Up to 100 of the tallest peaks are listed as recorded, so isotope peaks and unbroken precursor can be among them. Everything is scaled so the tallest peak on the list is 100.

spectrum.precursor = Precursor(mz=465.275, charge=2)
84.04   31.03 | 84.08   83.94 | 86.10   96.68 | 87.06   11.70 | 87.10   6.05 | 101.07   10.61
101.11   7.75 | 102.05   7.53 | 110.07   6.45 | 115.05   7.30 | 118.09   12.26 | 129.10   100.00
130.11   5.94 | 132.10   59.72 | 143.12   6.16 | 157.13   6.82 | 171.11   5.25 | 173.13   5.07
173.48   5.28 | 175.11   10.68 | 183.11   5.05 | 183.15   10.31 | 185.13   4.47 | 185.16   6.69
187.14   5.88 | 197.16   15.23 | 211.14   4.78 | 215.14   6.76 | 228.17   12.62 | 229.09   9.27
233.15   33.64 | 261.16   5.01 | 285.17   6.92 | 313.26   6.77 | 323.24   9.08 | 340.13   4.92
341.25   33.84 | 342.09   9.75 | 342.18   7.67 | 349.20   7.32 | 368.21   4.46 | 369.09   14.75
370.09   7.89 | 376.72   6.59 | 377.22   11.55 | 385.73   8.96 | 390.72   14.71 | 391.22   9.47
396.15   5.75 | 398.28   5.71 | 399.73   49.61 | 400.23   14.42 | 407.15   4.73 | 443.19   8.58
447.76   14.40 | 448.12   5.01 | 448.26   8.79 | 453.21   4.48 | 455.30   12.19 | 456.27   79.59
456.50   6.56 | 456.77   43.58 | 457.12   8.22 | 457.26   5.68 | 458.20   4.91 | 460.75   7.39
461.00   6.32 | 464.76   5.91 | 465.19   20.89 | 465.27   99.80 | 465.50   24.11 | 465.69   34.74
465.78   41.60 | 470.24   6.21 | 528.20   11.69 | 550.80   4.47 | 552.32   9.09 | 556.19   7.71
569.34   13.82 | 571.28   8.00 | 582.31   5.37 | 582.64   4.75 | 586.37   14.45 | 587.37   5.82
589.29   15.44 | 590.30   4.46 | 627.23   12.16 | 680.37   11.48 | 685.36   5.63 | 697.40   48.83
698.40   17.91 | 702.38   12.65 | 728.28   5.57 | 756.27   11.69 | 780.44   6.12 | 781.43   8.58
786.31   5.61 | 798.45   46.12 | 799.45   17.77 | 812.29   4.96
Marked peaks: 132.10: y1 | 233.15: y2 | 589.29: y6 | 702.38: y7 | 228.17: b2 | 341.25: b3 | 398.28: b4 | 455.30: b5 | 569.34: b6 | 285.17: b6 2+ | 697.40: b7 | 349.20: b7 2+ | 798.45: b8 | 399.73: b8 2+ | 215.14: y2-H2O | 571.28: y6-H2O | 211.14: b2-NH3 | 323.24: b3-H2O | 552.32: b6-NH3 | 680.37: b7-NH3 | 780.44: b8-H2O | 781.43: b8-NH3 | 390.72: b8-H2O 2+ | 391.22: b8-NH3 2+ | 101.11: a1 | 313.26: a3 | 456.27: prec-H2O 2+ | 465.27: prec 2+ | 115.05: internal GG | 143.12: internal LG-CO | 171.11: internal LG | 229.09: internal GGN | 342.18: internal LGGN | 84.04: immonium Q-NH3 | 84.08: immonium K-NH3 | 86.10: immonium L/I | 87.06: immonium N | 101.07: immonium Q | 87.10: immonium L/I M+1 | 400.23: b8 2+ M+1 | 456.77: prec-H2O 2+ M+1 | 465.78: prec 2+ M+1 | 590.30: y6 M+1 | 698.40: b7 M+1 | 799.45: b8 M+1
Peptide: KVLGGNQTL [almost certain]
Modifications: none | Share of listed intensity explained: 65% | Cleavages seen: 7 of 8 | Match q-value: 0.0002 | Source protein: Nucleoporin p54 (NUP54, Q7Z3B4) | Protein positions: 215-223 | Measured neutral mass: 928.535 Da | Order taken from the database: K1-V2

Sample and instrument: Taxonomy: Homo sapiens. Sample conditions: run type: fraction series; strain: SK-N-MC expressing HLA-A*02:01; material: cells; health: Ewing sarcoma; treatment: interferon gamma; dose: 100 IU/mL; time: 24 h; extract: HLA class I peptides (bb7.2 immunoprecipitation); fraction: 3. No digest: the peptides were measured without adding a protease. Acquisition details: instrument Orbitrap Fusion, fragmentation HCD.